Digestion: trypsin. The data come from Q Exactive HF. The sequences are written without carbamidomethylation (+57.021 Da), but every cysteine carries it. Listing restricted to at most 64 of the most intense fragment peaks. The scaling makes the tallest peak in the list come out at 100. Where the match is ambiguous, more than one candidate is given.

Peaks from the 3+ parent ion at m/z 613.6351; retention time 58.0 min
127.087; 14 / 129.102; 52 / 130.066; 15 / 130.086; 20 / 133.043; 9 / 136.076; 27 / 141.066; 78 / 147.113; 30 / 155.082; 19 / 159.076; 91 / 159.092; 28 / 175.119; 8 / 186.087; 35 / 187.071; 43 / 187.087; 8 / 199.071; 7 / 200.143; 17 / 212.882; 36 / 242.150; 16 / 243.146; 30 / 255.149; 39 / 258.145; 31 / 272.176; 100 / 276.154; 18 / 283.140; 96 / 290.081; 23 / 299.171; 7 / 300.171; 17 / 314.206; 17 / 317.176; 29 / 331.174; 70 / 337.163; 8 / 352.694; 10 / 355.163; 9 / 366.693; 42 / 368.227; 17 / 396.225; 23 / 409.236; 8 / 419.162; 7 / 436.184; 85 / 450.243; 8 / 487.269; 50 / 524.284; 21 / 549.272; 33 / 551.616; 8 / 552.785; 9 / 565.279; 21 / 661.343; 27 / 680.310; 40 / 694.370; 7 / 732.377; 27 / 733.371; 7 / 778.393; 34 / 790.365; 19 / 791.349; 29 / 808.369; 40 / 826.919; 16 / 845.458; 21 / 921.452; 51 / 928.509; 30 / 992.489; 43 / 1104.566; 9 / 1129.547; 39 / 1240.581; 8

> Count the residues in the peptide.
The peptide is 16 residues long.

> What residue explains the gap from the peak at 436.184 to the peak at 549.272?
The match is leucine or isoleucine (L/I): gap 113.088, residue mass 113.084.

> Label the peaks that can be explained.
| m/z | ion |
|---|---|
| 147.113 | y1 +K |
| 276.154 | y2 +E |
| 436.184 | y3 +C |
| 549.272 | y4 +I |
| 680.310 | y5 +M |
| 808.369 | y6 +Q |
| 921.452 | y7 +I |
| 992.489 | y8 +A |
| 1129.547 | y9 +H |
| 565.279 | y9²⁺ |
| 778.393 | y13²⁺ |
| 826.919 | y14²⁺ +P |
| 551.616 | y14³⁺ |
| 187.071 | b2 +GE |
| 129.102 | y1-H2O |
| 130.086 | y1-NH3 |
| 258.145 | y2-H2O |
| 130.066 | y2-NH3²⁺ |
| 419.162 | y3-NH3 |
| 790.365 | y6-H2O |
| 791.349 | y6-NH3 |
| 1240.581 | y10-NH3 |
| 159.076 | a2 |
| 283.140 | int(PGQ) |
| 299.171 | int(GQI) |
| 337.163 | int(QHA) |
| 396.225 | int(PGQI) |
| 450.243 | int(IQHA) |
| 524.284 | int(PGQIQ) |
| 661.343 | int(PGQIQH) |
| 133.043 | immonium C(cam) |

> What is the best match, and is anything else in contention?
GEPGQIQHAIQMICEK
How sure: 0.99